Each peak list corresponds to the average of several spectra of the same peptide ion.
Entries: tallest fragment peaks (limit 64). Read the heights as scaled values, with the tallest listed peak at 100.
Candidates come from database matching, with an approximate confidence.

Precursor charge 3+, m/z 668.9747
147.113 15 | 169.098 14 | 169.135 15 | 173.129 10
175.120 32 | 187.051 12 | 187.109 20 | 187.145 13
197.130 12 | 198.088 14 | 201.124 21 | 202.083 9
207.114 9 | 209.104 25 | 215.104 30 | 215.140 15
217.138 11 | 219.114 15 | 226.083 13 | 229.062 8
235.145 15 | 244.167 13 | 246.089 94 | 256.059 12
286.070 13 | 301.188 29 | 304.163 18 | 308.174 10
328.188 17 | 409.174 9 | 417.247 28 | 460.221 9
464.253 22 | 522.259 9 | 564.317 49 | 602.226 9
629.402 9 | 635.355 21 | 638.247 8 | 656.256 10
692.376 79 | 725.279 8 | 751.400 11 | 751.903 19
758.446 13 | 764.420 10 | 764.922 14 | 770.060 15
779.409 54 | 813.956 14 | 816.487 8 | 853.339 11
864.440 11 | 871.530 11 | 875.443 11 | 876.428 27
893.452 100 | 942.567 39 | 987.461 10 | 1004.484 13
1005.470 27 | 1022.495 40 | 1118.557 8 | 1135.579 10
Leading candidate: MTQT[Phospho]LSQLENSGAFIER - 0.40; alternatively MT[Phospho]QTLSQLENSGAFIER - 0.30; alternatively MTQTLS[Phospho]QLENSGAFIER - 0.25
These differ only in where the modification sits.
Assignments for the first candidate: 173.129 = int(LS-CO); 175.120 = y1; 201.124 = int(LS); 202.083 = int(NS); 219.114 = int(AF); 304.163 = y2; 417.247 = y3; 564.317 = y4; 635.355 = y5; 692.376 = y6; 779.409 = y7; 875.443 = y8-H2O; 876.428 = y8-NH3; 893.452 = y8; 1004.484 = y9-H2O; 1005.470 = y9-NH3; 1022.495 = y9; 1118.557 = y10-NH3; 1135.579 = y10

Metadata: Species sampled: Escherichia coli. Tandem mass spectra were obtained by HCD.